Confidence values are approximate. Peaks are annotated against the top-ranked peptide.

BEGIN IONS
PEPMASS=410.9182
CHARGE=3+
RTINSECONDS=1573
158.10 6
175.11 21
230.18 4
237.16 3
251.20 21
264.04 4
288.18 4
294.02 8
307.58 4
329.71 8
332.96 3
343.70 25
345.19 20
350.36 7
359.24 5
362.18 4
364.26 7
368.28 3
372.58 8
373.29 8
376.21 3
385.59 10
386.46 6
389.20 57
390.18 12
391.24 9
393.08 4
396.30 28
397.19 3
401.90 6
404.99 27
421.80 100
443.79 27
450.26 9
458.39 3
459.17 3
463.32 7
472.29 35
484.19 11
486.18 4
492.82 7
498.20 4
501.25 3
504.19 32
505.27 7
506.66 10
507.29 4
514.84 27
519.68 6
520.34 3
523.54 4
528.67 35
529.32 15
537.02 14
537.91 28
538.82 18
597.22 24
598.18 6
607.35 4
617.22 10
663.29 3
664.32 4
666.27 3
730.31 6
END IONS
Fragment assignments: y1-NH3 = 158.10 | y1 = 175.11 | b2++ = 251.20 | y2 = 288.18 | b1 = 345.19 | b4++ = 364.26 | y3 = 389.20 | y3 isotope = 390.18 | precursor-H2O+++ = 404.99 | b5++ = 421.80 | y7++ = 443.79 | b6++ = 472.29 | b2-NH3 = 484.19 | b2 = 501.25 | y4 = 504.19 | y4 isotope = 505.27 | b7++ = 528.67 | y5 = 617.22 | y6 = 730.31
Possible sequences:
1. [TMT6plex]-DRLLDTLR - very high, 99%
Mods: a TMT 6/10/11-plex tag on the N-terminus
Chemical formula: C50[13C]4H96N15[15N]O16
Precursor mass error: +2.7 ppm
Bonds covered: 7 of 7
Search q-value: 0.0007
Stretches of unproven order: none

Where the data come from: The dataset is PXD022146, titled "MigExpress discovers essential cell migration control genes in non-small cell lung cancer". The sample analysed here came from Homo sapiens. Sample details: material: cultured cells (cell lysate); medium: RPMI with 10% FBS. Protease for the digest: trypsin. The peptide ions were fragmented by CID; the mass spectrometer was Orbitrap Fusion Lumos. Fragment tolerance: 0.5 m/z.